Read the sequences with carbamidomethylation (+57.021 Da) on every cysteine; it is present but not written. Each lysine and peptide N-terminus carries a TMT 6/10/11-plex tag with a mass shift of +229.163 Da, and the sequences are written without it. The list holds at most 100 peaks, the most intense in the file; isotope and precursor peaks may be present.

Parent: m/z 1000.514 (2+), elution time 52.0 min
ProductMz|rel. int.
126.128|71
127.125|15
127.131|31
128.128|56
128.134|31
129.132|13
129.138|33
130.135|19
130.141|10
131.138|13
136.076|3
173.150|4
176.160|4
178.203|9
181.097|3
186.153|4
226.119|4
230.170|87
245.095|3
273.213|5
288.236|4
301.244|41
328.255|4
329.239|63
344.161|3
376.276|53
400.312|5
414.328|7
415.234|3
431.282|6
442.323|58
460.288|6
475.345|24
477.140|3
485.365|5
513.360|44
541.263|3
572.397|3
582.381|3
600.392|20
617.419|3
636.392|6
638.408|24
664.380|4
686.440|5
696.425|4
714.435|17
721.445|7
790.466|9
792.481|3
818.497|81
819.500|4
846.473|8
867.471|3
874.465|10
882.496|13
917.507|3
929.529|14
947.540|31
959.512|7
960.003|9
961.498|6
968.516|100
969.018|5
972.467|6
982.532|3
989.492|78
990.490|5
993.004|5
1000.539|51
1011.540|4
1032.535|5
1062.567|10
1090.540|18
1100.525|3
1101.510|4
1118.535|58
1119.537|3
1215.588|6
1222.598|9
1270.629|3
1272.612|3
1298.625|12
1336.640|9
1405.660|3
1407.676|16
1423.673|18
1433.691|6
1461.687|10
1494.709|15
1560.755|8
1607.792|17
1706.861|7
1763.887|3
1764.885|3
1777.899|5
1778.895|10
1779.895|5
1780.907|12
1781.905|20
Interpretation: VLASNCDEPM(ox)YVK (99%)
Chemical formula: C81[13C]8H144N18[15N]2O27S2
Calculated mass: 1999.0160 Da
Cleavages seen: 12 of 12
Protein: Small ribosomal subunit protein eS12 (Rps12, P63323)
Species: Mus musculus
Observed mass: 1999.013 Da
Cleavage: one end was not made by the enzyme
Interpreted peaks:
376.276 y1
475.345 y2
638.408 y3
882.496 y5
1011.540 y6
329.239 b1
442.323 b2
513.360 b3
600.392 b4
714.435 b5
874.465 b6
989.492 b7
1118.535 b8
1215.588 b9
721.445 y4-CH4SO
818.497 y5-CH4SO
947.540 y6-CH4SO
1062.567 y7-CH4SO
1222.598 y8-CH4SO
1336.640 y9-CH4SO
1423.673 y10-CH4SO
1494.709 y11-CH4SO
1607.792 y12-CH4SO
582.381 b4-H2O
696.425 b5-H2O
972.467 b7-NH3
1100.525 b8-H2O
1101.510 b8-NH3
1298.625 b10-CH4SO
1461.687 b11-CH4SO
1560.755 b12-CH4SO
301.244 a1
414.328 a2
485.365 a3
572.397 a4
686.440 a5
846.473 a6
961.498 a7
1090.540 a8
968.516 prec-CH4SO^2+
245.095 internal-PM(ox)
477.140 internal-SNCD
136.076 Y immonium
230.170 tag ion
126.128 reporter
127.125 reporter
127.131 reporter
128.128 reporter
128.134 reporter
129.132 reporter
129.138 reporter
130.135 reporter
130.141 reporter
131.138 reporter
819.500 y5-CH4SO M+1
969.018 prec-CH4SO^2+ M+1
990.490 b7 M+1
1119.537 b8 M+1

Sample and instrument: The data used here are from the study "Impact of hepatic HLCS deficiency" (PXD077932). The sample originates from Mus musculus. Sample details: run type: fraction series; material: liver; genotype: Hlcs floxed; time: 24 h fasted; tmt mix: eGFP-injected control and iCre-injected Hlcs liver knockout; fraction: 3. Digested with trypsin. Recorded with HCD fragmentation (instrument: Orbitrap Fusion Lumos).